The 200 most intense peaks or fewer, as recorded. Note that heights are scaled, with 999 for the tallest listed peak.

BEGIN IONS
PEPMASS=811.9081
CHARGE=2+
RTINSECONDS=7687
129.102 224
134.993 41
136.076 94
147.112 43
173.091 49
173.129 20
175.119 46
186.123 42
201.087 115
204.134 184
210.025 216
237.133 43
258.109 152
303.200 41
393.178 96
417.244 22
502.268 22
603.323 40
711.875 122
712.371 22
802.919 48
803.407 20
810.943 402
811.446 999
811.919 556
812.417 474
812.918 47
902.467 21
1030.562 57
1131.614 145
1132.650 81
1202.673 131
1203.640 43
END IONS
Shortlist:
* AEGYATADKLWNVGK 95%
Formula: C73H111N19O23; Precursor mass error: -5.2 ppm; Backbone bonds with an ion: 9 of 14; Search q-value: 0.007; Source protein: Soluble lytic transglycosylase (PP_2130, Q88L07); Organism: Pseudomonas putida; Neutral mass: 1621.802 Da; Residues the ladder does not order: A1-E2, Y4-A5, A7-L10
Peak assignments: y1-H2O 129.10, immonium Y 136.08, y1 147.11, a2 173.09, y2-H2O 186.12, b2 201.09, y2 204.13, b3 258.11, y3 303.20, int GYAT 393.18, y4 417.24, y5 603.32, y13++ 711.88, y13++ 13C 712.37, parent-NH3++ 803.41, y9 1030.56, y10 1131.61

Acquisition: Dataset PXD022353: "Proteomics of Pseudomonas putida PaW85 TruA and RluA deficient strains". In terms of species, the sample is from Pseudomonas putida KT2440. Sample details: strain: PaW85 (KT2440 isogenic); material: whole cells; genotype: truA deletion; medium: M9 glucose + casamino acids; time: mid-log phase. Digestion of the proteins employed trypsin. The instrument was LTQ Orbitrap XL.